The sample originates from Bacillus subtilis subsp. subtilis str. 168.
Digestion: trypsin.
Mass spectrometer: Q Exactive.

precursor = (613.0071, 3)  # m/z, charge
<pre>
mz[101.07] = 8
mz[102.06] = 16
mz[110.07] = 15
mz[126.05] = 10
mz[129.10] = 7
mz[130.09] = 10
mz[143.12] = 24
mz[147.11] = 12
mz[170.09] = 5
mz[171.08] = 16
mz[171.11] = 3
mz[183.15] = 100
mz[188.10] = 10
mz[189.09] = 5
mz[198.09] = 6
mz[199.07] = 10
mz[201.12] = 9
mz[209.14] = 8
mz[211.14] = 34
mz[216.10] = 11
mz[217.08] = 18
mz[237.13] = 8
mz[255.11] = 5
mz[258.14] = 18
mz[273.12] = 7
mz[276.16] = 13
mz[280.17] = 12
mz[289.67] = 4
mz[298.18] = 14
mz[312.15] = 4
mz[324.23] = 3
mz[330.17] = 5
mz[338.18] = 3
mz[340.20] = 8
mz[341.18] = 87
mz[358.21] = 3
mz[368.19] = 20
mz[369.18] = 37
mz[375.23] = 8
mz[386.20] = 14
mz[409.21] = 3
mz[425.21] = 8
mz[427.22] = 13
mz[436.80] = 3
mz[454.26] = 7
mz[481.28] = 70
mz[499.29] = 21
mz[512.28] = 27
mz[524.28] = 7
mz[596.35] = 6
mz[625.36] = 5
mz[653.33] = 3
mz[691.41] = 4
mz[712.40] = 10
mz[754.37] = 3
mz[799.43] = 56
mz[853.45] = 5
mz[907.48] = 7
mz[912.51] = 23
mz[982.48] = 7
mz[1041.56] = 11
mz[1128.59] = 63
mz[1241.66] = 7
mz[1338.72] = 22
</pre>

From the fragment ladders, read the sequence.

The precursor appears at m/z 613.0071 with charge 3+; its neutral mass is 1835.999 Da.

The y ions, taken from the C-terminus, build up from water plus a proton (19.018):
y1 147.11: +128.09 = K
y2 276.16: +129.05 = E
y3 375.23: +99.07 = V
y4 512.28: +137.05 = H
y5 625.36: +113.08 = L/I
y6 712.40: +87.04 = S
y7 799.43: +87.03 = S
y8 912.51: +113.08 = L/I
y9 1041.56: +129.05 = E
y10 1128.59: +87.03 = S
y11 1241.66: +113.07 = L/I
y12 1338.72: +97.06 = P
Beyond the last y ion, up to the whole peptide (MH+): 498.29 = an unassigned stretch

We read the b series from the N-terminus, starting from a proton (1.007):
b2 216.10: +215.09 = tentatively N + T, or Q + S, order unknown
b3 273.12: +57.02 = G
b4 386.20: +113.08 = L/I
b5 499.29: +113.09 = L/I
b6 596.35: +97.06 = P

Result: <215.09>GLLPLSELSSLHVEK, incomplete where a mass is shown. Read L as L or I.

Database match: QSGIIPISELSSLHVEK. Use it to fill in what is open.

- QS: calculated 215.091, observed 215.09
The whole peptide comes to 1835.999 Da, against 1835.999 measured.

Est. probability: 99%
Peak annotations: a1 at 101.07; immonium E at 102.06; immonium H at 110.07; y1-H2O at 129.10; y1-NH3 at 130.09; internal-GI-CO at 143.12; y1 at 147.11; internal-GI at 171.11; internal-IP-CO at 183.15; a2 at 188.10; internal-SE-CO at 189.09; b2-H2O at 198.09; b2-NH3 at 199.07; internal-IS at 201.12; internal-HV-CO at 209.14; internal-IP at 211.14; b2 at 216.10; internal-SE at 217.08; internal-HV at 237.13; b3-H2O at 255.11; y2-H2O at 258.14; b3 at 273.12; y2 at 276.16; internal-PIS-H2O at 280.17; internal-PIS at 298.18; internal-ISE-H2O at 312.15; internal-IIP at 324.23; internal-ISE at 330.17; internal-SLH at 338.18; a4 at 358.21; b4-H2O at 368.19; b4-NH3 at 369.18; y3 at 375.23; b4 at 386.20; internal-SSLH at 425.21; internal-PISE at 427.22; b5-H2O at 481.28; b5 at 499.29; y4 at 512.28; b6 at 596.35; y5 at 625.36; b7-H2O at 691.41; y6 at 712.40; y7 at 799.43; b9-H2O at 907.48; y8 at 912.51; y9 at 1041.56; y10 at 1128.59; y11 at 1241.66; y12 at 1338.72